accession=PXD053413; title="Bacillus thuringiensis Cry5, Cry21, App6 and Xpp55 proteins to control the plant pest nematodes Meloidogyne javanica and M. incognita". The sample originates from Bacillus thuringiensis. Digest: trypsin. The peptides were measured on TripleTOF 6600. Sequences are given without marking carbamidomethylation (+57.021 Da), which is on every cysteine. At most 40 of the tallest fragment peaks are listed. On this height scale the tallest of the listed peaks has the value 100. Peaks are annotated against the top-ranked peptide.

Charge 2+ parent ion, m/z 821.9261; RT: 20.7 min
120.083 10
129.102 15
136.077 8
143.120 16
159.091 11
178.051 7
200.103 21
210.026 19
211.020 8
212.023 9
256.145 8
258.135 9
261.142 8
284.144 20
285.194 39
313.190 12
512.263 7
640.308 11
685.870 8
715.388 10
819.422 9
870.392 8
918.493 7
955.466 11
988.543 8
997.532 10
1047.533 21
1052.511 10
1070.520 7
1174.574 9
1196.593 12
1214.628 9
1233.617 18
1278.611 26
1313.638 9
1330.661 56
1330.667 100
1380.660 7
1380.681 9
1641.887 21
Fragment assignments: y7 at 819.42 | y8 at 918.49 | y9 at 1047.53 | y10 at 1233.62 | y11 at 1330.66 | b3 at 200.10 | b4 at 313.19 | y1-H2O at 129.10 | y11-NH3 at 1313.64 | a4 at 285.19 | int(PWEVQ) at 640.31 | imm(W) at 159.09
Candidate peptides: {"AAGIPWEVQTETVNK": "strong"}
Theoretical neutral mass: 1641.8362 Da | Precursor error: +0.9 ppm | Precursor neutral mass: 1641.838 Da